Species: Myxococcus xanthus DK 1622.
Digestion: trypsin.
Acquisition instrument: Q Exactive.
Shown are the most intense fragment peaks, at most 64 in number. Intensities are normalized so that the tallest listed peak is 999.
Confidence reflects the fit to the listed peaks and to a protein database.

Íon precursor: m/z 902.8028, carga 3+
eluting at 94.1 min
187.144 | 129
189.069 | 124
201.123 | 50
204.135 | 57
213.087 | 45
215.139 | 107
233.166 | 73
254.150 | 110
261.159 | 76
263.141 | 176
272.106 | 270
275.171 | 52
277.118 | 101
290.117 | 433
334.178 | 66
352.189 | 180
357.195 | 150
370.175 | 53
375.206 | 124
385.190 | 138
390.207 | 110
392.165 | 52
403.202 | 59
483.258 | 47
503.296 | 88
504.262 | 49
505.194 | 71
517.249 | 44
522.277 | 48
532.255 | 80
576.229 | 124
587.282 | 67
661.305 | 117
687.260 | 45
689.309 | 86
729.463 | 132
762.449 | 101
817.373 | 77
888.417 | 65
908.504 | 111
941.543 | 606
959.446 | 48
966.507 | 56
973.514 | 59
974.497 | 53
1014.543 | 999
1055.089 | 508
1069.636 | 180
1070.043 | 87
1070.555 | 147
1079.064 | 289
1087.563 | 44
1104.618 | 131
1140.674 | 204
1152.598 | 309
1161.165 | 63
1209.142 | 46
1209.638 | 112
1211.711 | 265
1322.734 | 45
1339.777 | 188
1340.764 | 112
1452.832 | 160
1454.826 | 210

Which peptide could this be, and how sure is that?
MGTLFEPDYEALQAAKPDLIITGGR (0.99)

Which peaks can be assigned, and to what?
internal TL-CO = 187.14 | b2 = 189.07 | internal PD = 213.09 | internal TL = 215.14 | internal LF-CO = 233.17 | internal LF = 261.16 | b3-H2O = 272.11 | internal FE = 277.12 | b3 = 290.12 | a4 = 375.21 | b4-H2O = 385.19 | y4 = 390.21 | b4 = 403.20 | y5 = 503.30 | internal EPDY = 505.19 | b5-H2O = 532.26 | internal PDYEA = 576.23 | b6-H2O = 661.31 | y7 = 729.46 | y15++ = 762.45 | y17++ = 908.50 | y9 = 941.54 | y19++ = 1014.54 | y10 = 1069.64 | y20-NH3++ = 1070.56 | y20++ = 1079.06 | y11 = 1140.67 | y21++ = 1152.60 | y22++ = 1209.14 | y22++ M+1 = 1209.64 | y12 = 1211.71 | y13-NH3 = 1322.73 | y13 = 1339.78

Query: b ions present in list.
b2, b3 and b4.

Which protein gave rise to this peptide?
Ferric siderophore ABC transporter periplasmic ferric siderophore-binding protein (MXAN_0687, Q1DEG8), residues 82 to 106.